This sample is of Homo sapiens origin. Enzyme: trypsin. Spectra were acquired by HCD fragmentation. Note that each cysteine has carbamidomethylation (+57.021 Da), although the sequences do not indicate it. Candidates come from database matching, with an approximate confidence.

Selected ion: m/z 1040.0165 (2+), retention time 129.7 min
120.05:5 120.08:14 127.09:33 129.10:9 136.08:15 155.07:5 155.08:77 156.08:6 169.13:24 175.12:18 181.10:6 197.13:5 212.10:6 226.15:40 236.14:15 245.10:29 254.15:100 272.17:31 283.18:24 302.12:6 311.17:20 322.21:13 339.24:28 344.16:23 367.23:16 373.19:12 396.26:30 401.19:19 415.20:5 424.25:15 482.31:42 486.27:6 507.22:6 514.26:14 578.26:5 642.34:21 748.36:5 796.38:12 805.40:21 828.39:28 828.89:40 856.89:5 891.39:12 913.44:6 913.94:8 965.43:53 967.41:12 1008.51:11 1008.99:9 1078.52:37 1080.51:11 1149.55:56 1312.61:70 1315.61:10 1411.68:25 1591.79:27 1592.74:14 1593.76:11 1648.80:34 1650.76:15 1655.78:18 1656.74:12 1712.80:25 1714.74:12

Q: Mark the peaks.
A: 127.09 a2 | 136.08 Imm-Y | 155.08 b2 | 169.13 PV-CO internal | 175.12 y1 | 197.13 PV internal | 226.15 a3 | 236.14 b3-H2O | 245.10 PM(+15.99) internal | 254.15 b3 | 272.17 y2 | 302.12 GPM(+15.99) internal | 339.24 a4 | 344.16 PM(+15.99)V internal | 367.23 b4 | 396.26 a5 | 401.19 GPM(+15.99)V internal | 415.20 LGPM(+15.99) internal | 424.25 b5 | 482.31 y4 | 507.22 PM(+15.99)VY internal | 642.34 y5 | 805.40 y6 | 828.39 y13^2+ | 828.89 y13^2+ isotope | 856.89 y14^2+ | 913.44 y15^2+ | 965.43 y7 | 1078.52 y8 | 1149.55 y9 | 1312.61 y10 | 1411.68 y11 | 1648.80 y14-CH4SO | 1655.78 y13 | 1712.80 y14

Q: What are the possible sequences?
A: GPVLGPM(+15.99)VYAICYCPLPR
Match probability: 99%
Next best: none

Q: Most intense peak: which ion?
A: That's b3 at m/z 254.15, in other words the first 3 residues (GPV), charge 1+.

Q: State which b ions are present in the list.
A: b2, b3, b4 and b5.

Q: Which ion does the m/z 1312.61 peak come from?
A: At m/z 1312.61: y10, corresponding to the last 10 residues (YAICYCPLPR), charge 1+.

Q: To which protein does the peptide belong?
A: Ribonuclease H2 subunit A (RNASEH2A, O75792), residues 39 to 56.